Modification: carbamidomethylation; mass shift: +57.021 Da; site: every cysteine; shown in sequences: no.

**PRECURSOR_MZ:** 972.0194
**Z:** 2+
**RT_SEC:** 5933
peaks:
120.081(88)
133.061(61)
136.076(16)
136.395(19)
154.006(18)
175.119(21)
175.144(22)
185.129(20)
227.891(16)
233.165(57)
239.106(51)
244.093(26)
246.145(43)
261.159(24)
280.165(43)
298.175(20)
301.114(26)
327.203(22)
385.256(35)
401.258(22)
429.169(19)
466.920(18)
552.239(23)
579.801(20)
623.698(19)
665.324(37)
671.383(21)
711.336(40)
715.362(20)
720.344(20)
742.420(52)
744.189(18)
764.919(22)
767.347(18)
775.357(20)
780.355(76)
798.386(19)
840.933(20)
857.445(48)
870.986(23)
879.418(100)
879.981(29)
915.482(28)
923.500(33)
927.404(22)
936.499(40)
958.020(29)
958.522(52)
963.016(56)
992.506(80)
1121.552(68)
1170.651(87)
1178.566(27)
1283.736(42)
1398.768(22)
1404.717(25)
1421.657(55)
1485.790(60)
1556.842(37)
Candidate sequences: {"LAMAASDISLLDAQSAPLR": 0.99}
Formula: C83H143N23O28S
Calculated mass: 1942.0194 Da
Bond coverage: 12 of 18
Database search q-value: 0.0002
Taxon: Bos taurus
Precursor neutral mass: 1942.024 Da
Specificity: one end was not made by the enzyme
Residues the ladder does not order: M3-A4, S9-L11, Q14-A16, P17-L18
Assigned peaks:
175.119	y1
185.129	b2
385.256	y3
671.383	y6
742.420	y7
857.445	y8
915.482	y18^2
963.016	precursor-H2O^2
1170.651	y11
1283.736	y12
1398.768	y13
1485.790	y14
1556.842	y15

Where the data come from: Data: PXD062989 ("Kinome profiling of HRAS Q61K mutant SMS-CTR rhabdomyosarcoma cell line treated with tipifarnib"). Sample: Homo sapiens. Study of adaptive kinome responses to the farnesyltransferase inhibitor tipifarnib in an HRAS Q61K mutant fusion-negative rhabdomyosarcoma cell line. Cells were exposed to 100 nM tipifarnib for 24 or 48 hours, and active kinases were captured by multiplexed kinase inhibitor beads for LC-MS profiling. Sample details: strain: SMS-CTR; material: rhabdomyosarcoma cell line; genotype: HRAS Q61K mutant; extract: multiplexed kinase inhibitor bead enrichment. The peptides result from digestion with trypsin. MS instrument: Q Exactive HF | fragmentation: HCD.